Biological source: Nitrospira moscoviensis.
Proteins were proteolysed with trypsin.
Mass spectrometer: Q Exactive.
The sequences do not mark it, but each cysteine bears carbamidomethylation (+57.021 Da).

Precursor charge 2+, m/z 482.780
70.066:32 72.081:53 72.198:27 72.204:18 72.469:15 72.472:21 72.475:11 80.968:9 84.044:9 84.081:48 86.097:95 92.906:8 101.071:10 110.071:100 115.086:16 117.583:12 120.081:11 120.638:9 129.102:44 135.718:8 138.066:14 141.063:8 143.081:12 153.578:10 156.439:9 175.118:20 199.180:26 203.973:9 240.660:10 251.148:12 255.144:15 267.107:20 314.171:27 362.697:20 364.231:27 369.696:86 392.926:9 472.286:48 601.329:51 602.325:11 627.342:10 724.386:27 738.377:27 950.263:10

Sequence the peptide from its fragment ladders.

The 2+ precursor at m/z 482.780 corresponds to a neutral mass of 963.545 Da.

Series: y; read from: C-terminus; start: water plus a proton (19.018):
y1 175.118: +156.100 = R
y(n) 472.286: +297.168 = an unread stretch
y(n) 601.329: +129.043 = E
y(n) 738.377: +137.048 = H
From the final y ion to the full peptide (MH+): 226.18 = a gap consistent with L/I + L/I

These singly charged ions give only part of the sequence: [226.18 Da]HE[297.168 Da]R.

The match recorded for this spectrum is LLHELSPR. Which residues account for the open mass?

226.18 = LL (calculated 226.168)
297.168 = LSP (calculated 297.169)
Whole peptide: calculated 963.550 Da, measured 963.545.

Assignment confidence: 0.98
Peak annotations:
* 70.066 = immonium P
* 84.044 = immonium E-H2O
* 86.097 = immonium L/I
* 110.071 = immonium H
* 175.118 = y1
* 199.180 = a2
* 251.148 = internal-LH
* 255.144 = y2-NH3
* 267.107 = internal-HE
* 364.231 = b3
* 369.696 = y6²⁺
* 472.286 = y4
* 601.329 = y5
* 738.377 = y6